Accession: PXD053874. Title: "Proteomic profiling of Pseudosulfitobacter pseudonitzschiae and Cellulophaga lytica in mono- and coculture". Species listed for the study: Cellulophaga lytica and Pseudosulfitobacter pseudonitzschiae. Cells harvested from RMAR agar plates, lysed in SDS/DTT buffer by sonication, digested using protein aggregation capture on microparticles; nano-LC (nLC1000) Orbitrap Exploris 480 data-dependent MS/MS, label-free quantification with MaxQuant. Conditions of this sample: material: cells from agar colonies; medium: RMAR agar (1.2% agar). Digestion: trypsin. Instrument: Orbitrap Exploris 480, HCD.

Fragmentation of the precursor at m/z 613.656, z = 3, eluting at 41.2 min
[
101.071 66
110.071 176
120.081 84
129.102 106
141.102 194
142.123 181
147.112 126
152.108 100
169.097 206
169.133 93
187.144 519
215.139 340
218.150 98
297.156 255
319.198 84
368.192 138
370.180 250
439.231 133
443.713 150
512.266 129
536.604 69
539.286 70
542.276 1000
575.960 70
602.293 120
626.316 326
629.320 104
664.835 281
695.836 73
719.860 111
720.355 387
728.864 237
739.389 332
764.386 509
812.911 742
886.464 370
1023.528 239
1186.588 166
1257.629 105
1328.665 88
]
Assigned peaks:
y1+: 147.112
y2+: 218.150
y3+: 319.198
y5+: 539.286
y6+: 626.316
y8+: 886.464
y9+: 1023.528
y9++: 512.266
y10+: 1186.588
y11+: 1257.629
y11++: 629.320
y12+: 1328.665
y12++: 664.835
y13++: 728.864
y14++: 764.386
y15++: 812.911
y15+++: 542.276
y16+++: 575.960
b2+: 215.139
y1-H2O+: 129.102
y13-H2O++: 719.860
y13-NH3++: 720.355
a2+: 187.144
int. PA-CO: 141.102
int. PA: 169.097
int. PAQ: 297.156
int. PAQA: 368.192
int. PAQAA: 439.231
int. PAQAAY: 602.293
imm Q: 101.071
imm H: 110.071
imm F: 120.081
Best hit: LTPAQAAYHFISGYTAK
Match probability: 0.99
Modifications: none; Elemental formula: C86H127N21O24; Bond coverage: 14 of 16; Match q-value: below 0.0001; Protein match: Phosphoenolpyruvate carboxykinase (ATP) (pckA, F0RDJ9); Position in protein: 363-379; Observed mass: 1837.946 Da; Residues the ladder does not order: F10-I11, G13-Y14